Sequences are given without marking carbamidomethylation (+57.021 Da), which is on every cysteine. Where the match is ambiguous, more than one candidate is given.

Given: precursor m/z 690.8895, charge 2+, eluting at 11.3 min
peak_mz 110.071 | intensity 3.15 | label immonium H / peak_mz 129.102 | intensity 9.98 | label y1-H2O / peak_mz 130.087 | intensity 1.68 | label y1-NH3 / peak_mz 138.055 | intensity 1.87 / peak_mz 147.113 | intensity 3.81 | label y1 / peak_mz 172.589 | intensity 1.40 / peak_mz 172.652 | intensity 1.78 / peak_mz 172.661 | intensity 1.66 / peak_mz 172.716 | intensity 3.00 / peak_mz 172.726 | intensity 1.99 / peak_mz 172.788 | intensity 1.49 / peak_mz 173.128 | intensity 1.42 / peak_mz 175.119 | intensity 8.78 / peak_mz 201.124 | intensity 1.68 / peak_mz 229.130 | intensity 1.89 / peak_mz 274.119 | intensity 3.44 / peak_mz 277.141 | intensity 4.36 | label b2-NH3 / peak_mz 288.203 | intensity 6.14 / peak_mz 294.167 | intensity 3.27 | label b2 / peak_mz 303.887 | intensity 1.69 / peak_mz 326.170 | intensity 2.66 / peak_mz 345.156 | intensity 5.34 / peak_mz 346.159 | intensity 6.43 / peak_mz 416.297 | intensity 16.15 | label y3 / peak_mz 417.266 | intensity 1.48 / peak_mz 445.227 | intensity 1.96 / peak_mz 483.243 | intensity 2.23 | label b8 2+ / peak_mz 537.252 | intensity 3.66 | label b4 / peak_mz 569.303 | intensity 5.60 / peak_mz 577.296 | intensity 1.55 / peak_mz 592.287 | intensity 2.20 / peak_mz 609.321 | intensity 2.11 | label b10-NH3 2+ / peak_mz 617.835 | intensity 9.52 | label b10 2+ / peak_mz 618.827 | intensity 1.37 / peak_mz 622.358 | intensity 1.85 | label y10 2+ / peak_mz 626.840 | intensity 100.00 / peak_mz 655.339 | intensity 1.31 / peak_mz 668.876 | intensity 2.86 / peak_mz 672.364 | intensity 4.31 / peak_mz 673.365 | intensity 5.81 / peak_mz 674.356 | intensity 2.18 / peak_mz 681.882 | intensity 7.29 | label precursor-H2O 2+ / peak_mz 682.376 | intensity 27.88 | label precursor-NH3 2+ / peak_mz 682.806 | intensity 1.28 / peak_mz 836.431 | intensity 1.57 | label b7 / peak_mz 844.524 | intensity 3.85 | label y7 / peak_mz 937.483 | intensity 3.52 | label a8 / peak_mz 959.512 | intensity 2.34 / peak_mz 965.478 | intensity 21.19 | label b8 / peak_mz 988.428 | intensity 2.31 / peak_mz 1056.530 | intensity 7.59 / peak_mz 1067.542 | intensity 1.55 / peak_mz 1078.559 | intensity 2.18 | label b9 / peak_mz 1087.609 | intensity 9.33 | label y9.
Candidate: HRNEVTVELRK
Confidence: 99%
Mods: none
Formula: C58H101N21O18
Error: +0.8 ppm
Explained intensity: 41%
Backbone bonds with an ion: 7 of 10
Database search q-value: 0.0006
Measured neutral mass: 1379.764 Da
Stretches of unproven order: N3-E4, V5-V7

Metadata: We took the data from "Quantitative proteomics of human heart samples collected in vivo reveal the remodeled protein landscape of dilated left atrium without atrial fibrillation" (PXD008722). Derived from Homo sapiens. The sample: material: right atrium biopsy; clinical group: mitral valve regurgitation; fraction: 1. Proteins were subjected to digestion with trypsin. How were the spectra acquired? On Q Exactive, using HCD.